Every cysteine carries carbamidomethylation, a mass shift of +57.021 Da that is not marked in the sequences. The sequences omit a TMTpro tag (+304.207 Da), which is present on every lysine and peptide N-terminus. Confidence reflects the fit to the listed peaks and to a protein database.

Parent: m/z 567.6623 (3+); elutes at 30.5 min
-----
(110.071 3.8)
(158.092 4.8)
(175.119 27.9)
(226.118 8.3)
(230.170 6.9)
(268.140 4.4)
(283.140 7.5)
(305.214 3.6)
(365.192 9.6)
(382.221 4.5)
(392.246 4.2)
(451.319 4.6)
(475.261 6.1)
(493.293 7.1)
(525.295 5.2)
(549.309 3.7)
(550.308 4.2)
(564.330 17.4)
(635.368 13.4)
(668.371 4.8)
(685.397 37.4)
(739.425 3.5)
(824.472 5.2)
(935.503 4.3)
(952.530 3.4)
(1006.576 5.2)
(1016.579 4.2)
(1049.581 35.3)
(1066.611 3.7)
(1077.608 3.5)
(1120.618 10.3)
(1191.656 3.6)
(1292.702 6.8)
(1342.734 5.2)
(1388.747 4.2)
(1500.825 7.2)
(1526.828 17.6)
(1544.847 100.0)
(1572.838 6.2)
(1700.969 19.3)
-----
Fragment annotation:
y1-NH3 158.092
y1 175.119
PQ internal 226.118
tag ion 305.214
PQR internal 382.221
b1 392.246
y4 475.261
b2 493.293
y9-NH3++ 525.295
b3 564.330
b4 635.368
y6-NH3 668.371
y6 685.397
y7-NH3 824.472
y8-NH3 952.530
b7 1016.579
y9-NH3 1049.581
y9 1066.611
y10-NH3 1120.618
y11-NH3 1191.656
y12-NH3 1292.702
prec 1700.969
Proposed sequence: STAAPQRPIATQR
Assignment confidence: almost certain, 99%
Modifications: only the fixed ones
Chemical formula: C66[13C]7H126N22[15N]2O22
Calculated mass: 1699.9654 Da
Precursor error: -0.2 ppm
Intensity explained: 54%
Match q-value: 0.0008

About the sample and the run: The specimen is from Mus musculus. Sample conditions: material: chondrocytes; extract: total protein (unenriched); fraction: 09. Protease used: trypsin. Acquisition was done on Orbitrap Fusion Lumos.